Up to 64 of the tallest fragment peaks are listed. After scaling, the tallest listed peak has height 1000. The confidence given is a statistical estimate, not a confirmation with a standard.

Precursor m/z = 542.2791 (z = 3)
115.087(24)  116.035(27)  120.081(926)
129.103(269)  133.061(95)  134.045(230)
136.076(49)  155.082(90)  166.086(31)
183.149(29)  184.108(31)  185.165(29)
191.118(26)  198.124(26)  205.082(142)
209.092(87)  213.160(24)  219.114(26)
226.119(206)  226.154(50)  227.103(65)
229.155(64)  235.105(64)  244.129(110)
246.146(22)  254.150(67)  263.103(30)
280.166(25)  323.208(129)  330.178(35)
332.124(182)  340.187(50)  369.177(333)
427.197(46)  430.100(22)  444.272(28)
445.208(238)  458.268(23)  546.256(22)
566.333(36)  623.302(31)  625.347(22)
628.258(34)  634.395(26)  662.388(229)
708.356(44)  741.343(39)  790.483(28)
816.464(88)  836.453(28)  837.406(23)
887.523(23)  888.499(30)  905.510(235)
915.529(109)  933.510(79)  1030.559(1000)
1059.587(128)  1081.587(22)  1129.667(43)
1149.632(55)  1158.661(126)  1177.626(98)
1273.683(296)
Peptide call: DKPPKPELPGVDFAD
Chance of being right: 99%
Close rivals: none found
Mods: none
Protein match: Ameloblastin (AMBN, Q9NP70)
Taxon: Homo sapiens
Neutral mass: 1623.815 Da
Residues whose order the peaks leave open: D1-K2, P3-K5, P6-L8, P9-G10
Peak labels: 120.081 is imm(F), 369.177 is int PGVD, 1273.683 is b12, 905.510 is b8, 134.045 is y1, 662.388 is int PPKPEL, 226.119 is b2-H2O, 205.082 is y2, 323.208 is int KPP, 1059.587 is b10, 1158.661 is b11, 244.129 is b2, 254.150 is int PGV, 227.103 is b2-NH3, 340.187 is int PEL, 566.333 is b5, 116.035 is y1-H2O

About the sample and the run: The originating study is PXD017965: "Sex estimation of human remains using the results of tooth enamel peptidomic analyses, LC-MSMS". The sample originates from Homo sapiens. The sample: material: tooth enamel (archaeological remains). The peptides were measured without protease digestion. MS used: Q Exactive.